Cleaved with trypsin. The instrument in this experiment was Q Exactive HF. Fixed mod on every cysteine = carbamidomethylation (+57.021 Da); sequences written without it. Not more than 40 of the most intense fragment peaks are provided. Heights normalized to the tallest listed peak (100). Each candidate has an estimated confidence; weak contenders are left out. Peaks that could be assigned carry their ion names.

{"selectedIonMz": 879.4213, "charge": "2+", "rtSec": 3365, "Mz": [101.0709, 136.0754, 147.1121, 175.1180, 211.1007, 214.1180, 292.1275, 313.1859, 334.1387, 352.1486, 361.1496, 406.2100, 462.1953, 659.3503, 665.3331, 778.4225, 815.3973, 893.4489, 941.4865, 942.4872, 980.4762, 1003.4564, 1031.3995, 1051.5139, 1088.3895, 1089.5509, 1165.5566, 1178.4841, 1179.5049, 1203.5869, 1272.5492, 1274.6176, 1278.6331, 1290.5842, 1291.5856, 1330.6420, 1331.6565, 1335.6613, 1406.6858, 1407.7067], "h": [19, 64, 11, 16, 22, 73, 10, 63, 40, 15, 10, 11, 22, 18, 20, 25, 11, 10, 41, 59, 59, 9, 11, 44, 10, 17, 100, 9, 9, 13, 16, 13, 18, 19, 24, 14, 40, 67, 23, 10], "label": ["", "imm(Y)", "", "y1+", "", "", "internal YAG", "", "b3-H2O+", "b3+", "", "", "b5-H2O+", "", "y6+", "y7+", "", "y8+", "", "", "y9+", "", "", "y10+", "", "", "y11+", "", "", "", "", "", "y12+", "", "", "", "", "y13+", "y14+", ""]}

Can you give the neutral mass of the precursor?
That works out to 1756.828 Da: (m/z − 1.00728) × 2.

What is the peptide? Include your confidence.
1. TSYAGINASDINFTAGR [good]

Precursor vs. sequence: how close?
Calculation gives m/z 879.4263, hence an error of -5.7 ppm.

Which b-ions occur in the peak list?
b3.

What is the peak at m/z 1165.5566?
The identity of the m/z 1165.5566 peak is y11+: the last 11 residues (NASDINFTAGR), charge 1+.

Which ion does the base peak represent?
At m/z 1165.5566 the ion is y11+, which denotes the last 11 residues (NASDINFTAGR), charge 1+.